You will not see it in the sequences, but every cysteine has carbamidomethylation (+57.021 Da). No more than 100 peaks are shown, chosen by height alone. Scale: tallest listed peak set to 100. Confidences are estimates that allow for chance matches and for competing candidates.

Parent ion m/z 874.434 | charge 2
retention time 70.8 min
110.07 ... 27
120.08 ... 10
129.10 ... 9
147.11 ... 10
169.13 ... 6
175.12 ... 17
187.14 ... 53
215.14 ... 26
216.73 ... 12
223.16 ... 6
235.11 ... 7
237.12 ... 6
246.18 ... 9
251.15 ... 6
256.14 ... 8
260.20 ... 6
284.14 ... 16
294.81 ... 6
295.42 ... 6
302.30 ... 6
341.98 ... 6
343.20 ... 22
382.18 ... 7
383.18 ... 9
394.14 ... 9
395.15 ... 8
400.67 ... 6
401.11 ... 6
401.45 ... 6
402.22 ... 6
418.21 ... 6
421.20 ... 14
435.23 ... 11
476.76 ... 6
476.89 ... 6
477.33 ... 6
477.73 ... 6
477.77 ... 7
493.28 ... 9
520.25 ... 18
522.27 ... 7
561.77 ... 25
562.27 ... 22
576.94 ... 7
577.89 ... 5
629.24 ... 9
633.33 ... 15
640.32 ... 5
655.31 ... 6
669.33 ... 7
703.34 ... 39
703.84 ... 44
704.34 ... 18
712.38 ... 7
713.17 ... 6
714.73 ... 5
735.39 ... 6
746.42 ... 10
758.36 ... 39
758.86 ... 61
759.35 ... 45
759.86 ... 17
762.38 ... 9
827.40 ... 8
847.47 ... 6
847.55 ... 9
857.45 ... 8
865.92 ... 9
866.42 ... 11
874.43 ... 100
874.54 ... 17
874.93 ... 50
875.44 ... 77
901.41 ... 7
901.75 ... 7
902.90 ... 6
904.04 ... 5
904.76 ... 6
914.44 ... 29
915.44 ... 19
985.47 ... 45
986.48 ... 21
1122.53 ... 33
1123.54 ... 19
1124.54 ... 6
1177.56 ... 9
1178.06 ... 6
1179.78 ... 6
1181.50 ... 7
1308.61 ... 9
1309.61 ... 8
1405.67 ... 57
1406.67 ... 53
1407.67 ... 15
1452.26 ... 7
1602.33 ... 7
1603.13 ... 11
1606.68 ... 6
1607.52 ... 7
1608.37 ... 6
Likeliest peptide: TIQPWHASSAFSPYR
ID confidence: confident, 99%
Modified residues: none
Molecular formula: C81H114N22O22
Calculated mass: 1746.8478 Da
Explained intensity: 67%
Bond coverage: 11 of 14
Protein: Helicase sen1 (A0A0F7SHP3)
Taxon: Phaffia rhodozyma
Precursor neutral mass: 1746.853 Da
Interpreted peaks: {"110.07": "imm. H", "120.08": "imm. F", "175.12": "y1", "187.14": "a2", "215.14": "b2", "235.11": "int(FS)", "256.14": "int(PW-CO)", "284.14": "int(PW)", "343.20": "b3", "418.21": "y3-NH3", "421.20": "int(PWH)", "435.23": "y3", "522.27": "y4", "561.77": "y10++", "562.27": "y10++ M+1", "669.33": "y5", "703.34": "y12++", "703.84": "y12++ M+1", "704.34": "y12++ M+2", "758.36": "y13-H2O++", "758.86": "y13-NH3++", "759.35": "y13-NH3++ M+1", "759.86": "y13-NH3++ M+2", "827.40": "y7", "865.92": "prec-NH3++", "866.42": "prec-NH3++ M+1", "874.43": "prec++", "874.93": "prec++ M+1", "914.44": "y8", "915.44": "y8 M+1", "985.47": "y9", "986.48": "y9 M+1", "1122.53": "y10", "1123.54": "y10 M+1", "1124.54": "y10 M+2", "1308.61": "y11", "1309.61": "y11 M+1", "1405.67": "y12", "1406.67": "y12 M+1", "1407.67": "y12 M+2"}

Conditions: Sample organism: Phaffia rhodozyma. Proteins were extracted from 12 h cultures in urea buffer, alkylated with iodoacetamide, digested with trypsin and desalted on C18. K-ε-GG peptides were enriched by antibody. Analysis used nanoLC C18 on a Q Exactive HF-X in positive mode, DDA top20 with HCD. Sample conditions: strain: CBS 6938; material: cells; time: 12 h culture; extract: K-ε-GG ubiquitin remnant peptide enrichment. Protease: trypsin. Measured on Q Exactive HF-X (HCD).